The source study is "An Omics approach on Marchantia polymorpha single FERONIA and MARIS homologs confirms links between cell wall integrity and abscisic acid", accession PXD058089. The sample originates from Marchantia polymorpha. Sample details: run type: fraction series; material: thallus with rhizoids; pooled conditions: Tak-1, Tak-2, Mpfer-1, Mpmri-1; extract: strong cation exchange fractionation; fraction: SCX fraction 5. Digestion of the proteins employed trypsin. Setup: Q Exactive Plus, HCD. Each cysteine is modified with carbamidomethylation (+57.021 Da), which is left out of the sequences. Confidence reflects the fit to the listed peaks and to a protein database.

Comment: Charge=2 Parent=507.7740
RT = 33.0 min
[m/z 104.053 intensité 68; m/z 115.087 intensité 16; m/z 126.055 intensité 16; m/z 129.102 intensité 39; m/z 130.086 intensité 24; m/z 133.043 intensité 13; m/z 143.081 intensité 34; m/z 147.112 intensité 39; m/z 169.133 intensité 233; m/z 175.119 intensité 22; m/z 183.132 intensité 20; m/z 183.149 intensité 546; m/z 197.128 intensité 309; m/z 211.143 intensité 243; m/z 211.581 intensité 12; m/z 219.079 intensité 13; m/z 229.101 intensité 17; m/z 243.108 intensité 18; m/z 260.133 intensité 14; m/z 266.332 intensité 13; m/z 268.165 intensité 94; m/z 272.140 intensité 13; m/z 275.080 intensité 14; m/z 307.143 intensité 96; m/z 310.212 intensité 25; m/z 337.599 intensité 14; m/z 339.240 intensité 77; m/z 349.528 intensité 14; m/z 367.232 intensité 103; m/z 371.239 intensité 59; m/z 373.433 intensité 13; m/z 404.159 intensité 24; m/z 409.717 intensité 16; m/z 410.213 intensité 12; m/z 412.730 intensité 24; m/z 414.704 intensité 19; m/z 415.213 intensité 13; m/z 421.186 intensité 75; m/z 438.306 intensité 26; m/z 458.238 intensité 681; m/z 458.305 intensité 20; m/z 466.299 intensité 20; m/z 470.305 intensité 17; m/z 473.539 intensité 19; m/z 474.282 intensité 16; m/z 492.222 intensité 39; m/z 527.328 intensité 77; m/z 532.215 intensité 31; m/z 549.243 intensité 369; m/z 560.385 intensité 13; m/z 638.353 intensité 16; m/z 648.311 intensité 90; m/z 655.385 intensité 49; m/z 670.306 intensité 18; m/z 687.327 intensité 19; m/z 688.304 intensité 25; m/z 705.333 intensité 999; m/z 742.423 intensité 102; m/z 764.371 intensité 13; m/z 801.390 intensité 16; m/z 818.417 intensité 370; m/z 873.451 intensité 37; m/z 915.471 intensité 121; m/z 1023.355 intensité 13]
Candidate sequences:
  VPIGVGANCK - confident
Modified residues: only the fixed ones
Chemical formula: C43H75N13O13S
Monoisotopic mass: 1013.5328 Da
Error: +0.6 ppm
Bond coverage: 9 of 9
Protein's organism: Marchantia polymorpha
Fragment matches:
[m/z 104.053 intensité 68 "unknown"; m/z 115.087 intensité 16 "unknown"; m/z 126.055 intensité 16 "unknown"; m/z 129.102 intensité 39 "y1-18"; m/z 130.086 intensité 24 "y1-17"; m/z 133.043 intensité 13 "imm. C(cam)"; m/z 143.081 intensité 34 "unknown"; m/z 147.112 intensité 39 "y1"; m/z 169.133 intensité 233 "a2"; m/z 175.119 intensité 22 "unknown"; m/z 183.132 intensité 20 "unknown"; m/z 183.149 intensité 546 "internal PI-28"; m/z 197.128 intensité 309 "b2"; m/z 211.143 intensité 243 "internal PI"; m/z 211.581 intensité 12 "unknown"; m/z 219.079 intensité 13 "unknown"; m/z 229.101 intensité 17 "unknown"; m/z 243.108 intensité 18 "internal GAN"; m/z 260.133 intensité 14 "unknown"; m/z 266.332 intensité 13 "unknown"; m/z 268.165 intensité 94 "internal PIG"; m/z 272.140 intensité 13 "unknown"; m/z 275.080 intensité 14 "internal NC"; m/z 307.143 intensité 96 "y2"; m/z 310.212 intensité 25 "b3"; m/z 337.599 intensité 14 "unknown"; m/z 339.240 intensité 77 "a4"; m/z 349.528 intensité 14 "unknown"; m/z 367.232 intensité 103 "b4"; m/z 371.239 intensité 59 "unknown"; m/z 373.433 intensité 13 "unknown"; m/z 404.159 intensité 24 "y3-17"; m/z 409.717 intensité 16 "unknown"; m/z 410.213 intensité 12 "unknown"; m/z 412.730 intensité 24 "unknown"; m/z 414.704 intensité 19 "unknown"; m/z 415.213 intensité 13 "unknown"; m/z 421.186 intensité 75 "y3"; m/z 438.306 intensité 26 "a5"; m/z 458.238 intensité 681 "y9^2+"; m/z 458.305 intensité 20 "unknown"; m/z 466.299 intensité 20 "b5"; m/z 470.305 intensité 17 "unknown"; m/z 473.539 intensité 19 "unknown"; m/z 474.282 intensité 16 "unknown"; m/z 492.222 intensité 39 "y4"; m/z 527.328 intensité 77 "unknown"; m/z 532.215 intensité 31 "y5-17"; m/z 549.243 intensité 369 "y5"; m/z 560.385 intensité 13 "unknown"; m/z 638.353 intensité 16 "unknown"; m/z 648.311 intensité 90 "y6"; m/z 655.385 intensité 49 "unknown"; m/z 670.306 intensité 18 "unknown"; m/z 687.327 intensité 19 "unknown"; m/z 688.304 intensité 25 "y7-17"; m/z 705.333 intensité 999 "y7"; m/z 742.423 intensité 102 "unknown"; m/z 764.371 intensité 13 "unknown"; m/z 801.390 intensité 16 "y8-17"; m/z 818.417 intensité 370 "y8"; m/z 873.451 intensité 37 "unknown"; m/z 915.471 intensité 121 "y9"; m/z 1023.355 intensité 13 "unknown"]